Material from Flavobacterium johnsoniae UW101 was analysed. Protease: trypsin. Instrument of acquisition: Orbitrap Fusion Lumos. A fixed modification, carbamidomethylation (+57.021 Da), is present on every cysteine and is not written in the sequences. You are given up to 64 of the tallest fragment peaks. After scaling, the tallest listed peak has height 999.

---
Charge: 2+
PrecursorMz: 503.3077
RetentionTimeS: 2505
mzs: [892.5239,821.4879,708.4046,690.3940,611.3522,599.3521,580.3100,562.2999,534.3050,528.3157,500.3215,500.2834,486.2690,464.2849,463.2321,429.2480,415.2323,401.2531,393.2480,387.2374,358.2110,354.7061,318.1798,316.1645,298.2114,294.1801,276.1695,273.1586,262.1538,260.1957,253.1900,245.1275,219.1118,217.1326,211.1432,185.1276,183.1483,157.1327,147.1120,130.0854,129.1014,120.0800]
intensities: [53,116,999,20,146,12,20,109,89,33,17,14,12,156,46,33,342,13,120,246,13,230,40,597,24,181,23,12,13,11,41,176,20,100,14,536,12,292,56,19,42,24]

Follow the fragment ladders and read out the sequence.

The precursor m/z of 503.3077 at charge 2+ translates to a neutral mass of 1004.601 Da.

y series (read from the C-terminus; start 19.018, water plus a proton):
y1 147.1120: +128.0942 = K
y2 294.1801: +147.0681 = F
y3 393.2480: +99.0679 = V
y4 464.2849: +71.0369 = A
y5 611.3522: +147.0673 = F
y6 708.4046: +97.0524 = P
y7 821.4879: +113.0833 = L/I
y8 892.5239: +71.0360 = A
Going from the last y ion to the whole peptide (MH+): 113.08 = L/I

Beginning at a proton (1.007), read the b ions from the N-terminus:
b2 185.1276: +184.1203 = a gap that could be A + L/I
b3 298.2114: +113.0838 = L/I

Calculated mass 1004.606 Da; matched peptide LAIPFAVFK. Caveat: nothing in these steps tells L from I.

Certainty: almost certain
What each peak is: {"120.0800": "Imm-F", "129.1014": "y1-18", "130.0854": "y1-17", "147.1120": "y1", "157.1327": "a2", "183.1483": "IP-28 internal", "185.1276": "b2", "211.1432": "IP internal", "217.1326": "PF-28 internal", "219.1118": "FA internal", "245.1275": "PF internal", "276.1695": "y2-18", "294.1801": "y2", "298.2114": "b3", "316.1645": "PFA internal", "318.1798": "FAV internal", "354.7061": "y6^2", "358.2110": "IPF internal", "393.2480": "y3", "415.2323": "PFAV internal", "429.2480": "AIPF internal", "464.2849": "y4", "562.2999": "PFAVF internal", "611.3522": "y5", "708.4046": "y6", "821.4879": "y7", "892.5239": "y8"}